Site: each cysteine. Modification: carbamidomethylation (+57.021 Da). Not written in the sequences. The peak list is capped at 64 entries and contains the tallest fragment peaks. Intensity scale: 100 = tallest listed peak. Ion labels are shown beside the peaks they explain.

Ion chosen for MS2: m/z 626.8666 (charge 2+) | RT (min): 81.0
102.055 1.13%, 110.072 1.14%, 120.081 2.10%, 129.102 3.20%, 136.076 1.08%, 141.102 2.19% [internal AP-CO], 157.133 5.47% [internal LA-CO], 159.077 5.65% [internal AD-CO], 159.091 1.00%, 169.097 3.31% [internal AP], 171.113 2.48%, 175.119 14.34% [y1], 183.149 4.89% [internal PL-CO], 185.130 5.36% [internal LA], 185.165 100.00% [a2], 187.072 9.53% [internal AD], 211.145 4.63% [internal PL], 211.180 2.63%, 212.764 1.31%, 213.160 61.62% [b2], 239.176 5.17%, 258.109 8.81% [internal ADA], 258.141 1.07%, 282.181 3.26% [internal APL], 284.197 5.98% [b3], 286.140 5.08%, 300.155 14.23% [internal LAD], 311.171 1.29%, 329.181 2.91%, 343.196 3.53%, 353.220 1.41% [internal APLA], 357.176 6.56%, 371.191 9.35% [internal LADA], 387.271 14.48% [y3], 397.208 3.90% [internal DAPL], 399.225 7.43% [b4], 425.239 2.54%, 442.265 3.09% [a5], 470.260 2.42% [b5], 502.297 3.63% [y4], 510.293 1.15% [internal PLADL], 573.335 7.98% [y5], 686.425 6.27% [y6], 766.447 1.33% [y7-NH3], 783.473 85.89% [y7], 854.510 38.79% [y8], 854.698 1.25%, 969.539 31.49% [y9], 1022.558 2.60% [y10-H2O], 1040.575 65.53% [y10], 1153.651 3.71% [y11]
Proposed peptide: VLADAPLADLVR (0.99)
Mods: none
Formula: C56H97N15O17
Calculated mass: 1251.7187 Da
Mass error: -0.0 ppm
Share of listed intensity explained: 92%
Cleavages seen: 10 of 11
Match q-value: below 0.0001
Precursor neutral mass: 1251.719 Da

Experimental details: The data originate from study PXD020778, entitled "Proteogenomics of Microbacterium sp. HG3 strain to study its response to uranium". Sample source (organism): Microbacterium sp. Proteins were proteolysed with trypsin. Instrument = Q Exactive HF.